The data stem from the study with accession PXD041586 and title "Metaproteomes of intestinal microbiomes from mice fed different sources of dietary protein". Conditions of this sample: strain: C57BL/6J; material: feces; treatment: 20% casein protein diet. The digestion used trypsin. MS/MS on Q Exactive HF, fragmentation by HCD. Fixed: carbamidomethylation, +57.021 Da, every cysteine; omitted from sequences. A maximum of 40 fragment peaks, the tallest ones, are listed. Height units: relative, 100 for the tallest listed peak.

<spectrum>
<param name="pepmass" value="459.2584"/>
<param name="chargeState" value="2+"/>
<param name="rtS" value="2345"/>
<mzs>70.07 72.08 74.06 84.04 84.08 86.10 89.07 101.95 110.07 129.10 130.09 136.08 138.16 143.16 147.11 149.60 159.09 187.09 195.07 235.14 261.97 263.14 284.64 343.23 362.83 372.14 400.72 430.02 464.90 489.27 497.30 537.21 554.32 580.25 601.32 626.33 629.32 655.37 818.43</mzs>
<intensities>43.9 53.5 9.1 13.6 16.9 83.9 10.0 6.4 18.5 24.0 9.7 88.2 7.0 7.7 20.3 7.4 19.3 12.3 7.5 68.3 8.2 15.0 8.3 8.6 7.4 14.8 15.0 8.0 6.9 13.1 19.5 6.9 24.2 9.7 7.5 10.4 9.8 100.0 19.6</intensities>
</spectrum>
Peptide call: VYTGPGPVK, almost certain, 99%
Monoisotopic mass: 916.5018 Da | Error: +0.5 ppm | Matched intensity: 64% | Bond coverage: 6 of 8 | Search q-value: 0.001 | Protein match: Enteropeptidase (Tmprss15, P97435) | Precursor neutral mass: 916.502 Da | Peptide ends: one end was not made by the enzyme | Residues the ladder does not order: P5-G6, P7-V8
Matched peaks: {"immonium P": 70.07, "immonium V": 72.08, "immonium T": 74.06, "immonium K-NH3": 84.08, "y1-H2O+": 129.10, "y1-NH3+": 130.09, "immonium Y": 136.08, "y1+": 147.11, "a2+": 235.14, "b2+": 263.14, "y3+": 343.23, "y8-H2O++": 400.72, "y5+": 497.30, "y6+": 554.32, "y7+": 655.37, "y8+": 818.43}